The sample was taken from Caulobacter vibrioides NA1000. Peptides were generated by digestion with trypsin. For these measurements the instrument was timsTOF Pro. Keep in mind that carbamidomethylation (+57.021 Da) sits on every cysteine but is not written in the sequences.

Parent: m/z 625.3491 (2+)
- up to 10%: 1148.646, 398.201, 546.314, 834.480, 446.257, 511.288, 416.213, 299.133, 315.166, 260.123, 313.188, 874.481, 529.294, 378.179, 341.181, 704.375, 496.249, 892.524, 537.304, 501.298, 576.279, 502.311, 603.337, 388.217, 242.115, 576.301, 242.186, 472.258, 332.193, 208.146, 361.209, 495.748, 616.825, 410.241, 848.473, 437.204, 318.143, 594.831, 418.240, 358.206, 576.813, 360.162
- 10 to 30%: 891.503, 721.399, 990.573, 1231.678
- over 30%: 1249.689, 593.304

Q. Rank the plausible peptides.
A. TGTVGIKPTYGR
Confidence: near certain, 99%

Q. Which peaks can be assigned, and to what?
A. 242.115 is b3-H2O, 242.186 is int IK, 260.123 is b3, 315.166 is int GTVG, 341.181 is b4-H2O, 361.209 is y6 2+, 378.179 is y3-NH3, 388.217 is a5, 398.201 is b5-H2O, 416.213 is b5, 446.257 is y8 2+, 496.249 is y4, 511.288 is b6-H2O, 529.294 is b6, 537.304 is y10-H2O 2+, 546.314 is y10 2+, 576.279 is y5-NH3, 593.304 is y5, 704.375 is y6-NH3, 721.399 is y6, 834.480 is y7, 874.481 is y8-NH3, 891.503 is y8, 990.573 is y9, 1148.646 is y11, 1249.689 is precursor

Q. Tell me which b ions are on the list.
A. b3, b5 and b6.

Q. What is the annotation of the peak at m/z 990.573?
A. Peak m/z 990.573 -> y9: the last 9 residues (VGIKPTYGR), charge 1+.

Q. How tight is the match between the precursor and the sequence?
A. The calculated m/z comes out at 625.3486, for an error of +0.8 ppm.

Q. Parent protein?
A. Glutamyl-tRNA(Gln) amidotransferase subunit A (gatA, B8GZJ5), residues 189 to 200.